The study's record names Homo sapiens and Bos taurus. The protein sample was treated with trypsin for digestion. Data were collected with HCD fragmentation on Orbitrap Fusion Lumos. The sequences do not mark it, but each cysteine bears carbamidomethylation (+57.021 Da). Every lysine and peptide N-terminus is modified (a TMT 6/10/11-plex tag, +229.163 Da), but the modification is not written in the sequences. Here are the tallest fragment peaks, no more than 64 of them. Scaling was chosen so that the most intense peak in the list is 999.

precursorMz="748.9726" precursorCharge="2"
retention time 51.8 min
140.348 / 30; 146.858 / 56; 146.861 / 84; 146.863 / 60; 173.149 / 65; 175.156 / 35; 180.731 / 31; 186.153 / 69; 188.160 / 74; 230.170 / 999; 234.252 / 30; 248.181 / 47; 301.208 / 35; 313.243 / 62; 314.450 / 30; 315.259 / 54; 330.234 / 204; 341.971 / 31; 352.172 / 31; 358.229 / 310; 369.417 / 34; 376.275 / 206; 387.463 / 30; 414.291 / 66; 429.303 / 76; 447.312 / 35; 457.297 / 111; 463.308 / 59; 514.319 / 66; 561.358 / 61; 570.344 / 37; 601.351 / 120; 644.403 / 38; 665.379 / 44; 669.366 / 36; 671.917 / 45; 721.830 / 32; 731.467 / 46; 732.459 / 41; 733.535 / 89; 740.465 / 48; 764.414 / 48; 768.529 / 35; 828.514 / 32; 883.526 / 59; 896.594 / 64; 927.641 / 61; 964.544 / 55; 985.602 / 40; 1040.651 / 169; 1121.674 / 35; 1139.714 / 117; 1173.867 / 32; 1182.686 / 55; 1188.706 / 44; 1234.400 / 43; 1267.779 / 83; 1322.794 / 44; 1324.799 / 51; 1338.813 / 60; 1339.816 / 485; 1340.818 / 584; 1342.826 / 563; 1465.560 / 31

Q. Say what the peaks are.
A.
- y1 +K, 376.275
- y2 +K, 733.535
- y3 +Y, 896.594
- y5 +GS, 1040.651
- y6 +V, 1139.714
- b1 +Q, 358.229
- b2 +V, 457.297
- b3 +G, 514.319
- b4 +S, 601.351
- b5 +Y, 764.414
- b6 +K, 1121.674
- a1, 330.234
- a2, 429.303
- precursor-17^2, 740.465
- int(GSYK), 665.379
- tag ion, 230.170

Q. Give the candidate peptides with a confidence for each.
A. QVGSYKK
Reliability: 99%

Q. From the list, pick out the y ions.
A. y1, y2, y3, y5 and y6.

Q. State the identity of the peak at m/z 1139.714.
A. m/z 1139.714 is assigned as y6, that is, the last 6 residues (VGSYKK), charge 1+.

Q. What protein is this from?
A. Interleukin enhancer-binding factor 2 (ILF2, Q12905, Homo sapiens), residues 104 to 110 (other genes whose proteins hold it: 1).

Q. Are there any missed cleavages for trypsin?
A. The count is 1, after K6.